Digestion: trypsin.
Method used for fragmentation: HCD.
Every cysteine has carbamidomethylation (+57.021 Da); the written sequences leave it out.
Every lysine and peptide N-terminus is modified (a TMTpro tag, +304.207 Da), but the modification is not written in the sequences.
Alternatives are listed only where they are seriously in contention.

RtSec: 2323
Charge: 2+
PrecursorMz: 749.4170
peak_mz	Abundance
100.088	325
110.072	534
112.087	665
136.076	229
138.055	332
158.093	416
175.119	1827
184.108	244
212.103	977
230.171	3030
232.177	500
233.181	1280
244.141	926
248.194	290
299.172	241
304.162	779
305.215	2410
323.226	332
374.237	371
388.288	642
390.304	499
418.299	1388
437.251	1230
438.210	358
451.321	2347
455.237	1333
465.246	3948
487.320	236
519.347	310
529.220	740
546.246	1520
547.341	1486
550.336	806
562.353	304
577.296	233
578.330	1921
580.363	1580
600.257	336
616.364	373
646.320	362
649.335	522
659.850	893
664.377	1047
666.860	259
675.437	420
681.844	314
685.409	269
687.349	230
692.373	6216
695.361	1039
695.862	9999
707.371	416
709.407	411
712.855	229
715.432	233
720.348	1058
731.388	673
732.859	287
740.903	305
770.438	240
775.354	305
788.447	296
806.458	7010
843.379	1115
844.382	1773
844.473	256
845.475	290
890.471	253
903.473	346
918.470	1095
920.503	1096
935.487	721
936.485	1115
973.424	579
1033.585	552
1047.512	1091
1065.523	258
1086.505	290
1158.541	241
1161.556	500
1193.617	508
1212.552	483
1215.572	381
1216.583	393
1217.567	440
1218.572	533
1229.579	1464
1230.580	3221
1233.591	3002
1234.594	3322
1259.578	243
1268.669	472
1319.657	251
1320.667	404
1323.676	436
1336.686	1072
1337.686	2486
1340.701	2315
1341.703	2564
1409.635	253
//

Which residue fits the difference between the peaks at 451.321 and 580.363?
The spacing of 129.042 matches glutamate (E), whose residue mass is 129.043.

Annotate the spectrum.
y(1) at 451.321; y(2) at 580.363; y(3) at 709.407; y(4) at 806.458; y(5) at 920.503; y(6) at 1033.585; b(1) at 465.246; b(2) at 578.330; b(3) at 692.373; b(5) at 918.470; b(6) at 1047.512; y(2)-H2O at 562.353; y(4)-H2O at 788.447; y(5)-NH3 at 903.473; a(1) at 437.251; a(2) at 550.336; a(3) at 664.377; a(5) at 890.471; parent-NH3(2+) at 740.903; cleaved tag at 305.215

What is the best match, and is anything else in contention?
CLNPEEK
P(correct): 99%
Not ruled out: none

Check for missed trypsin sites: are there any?
No missed sites.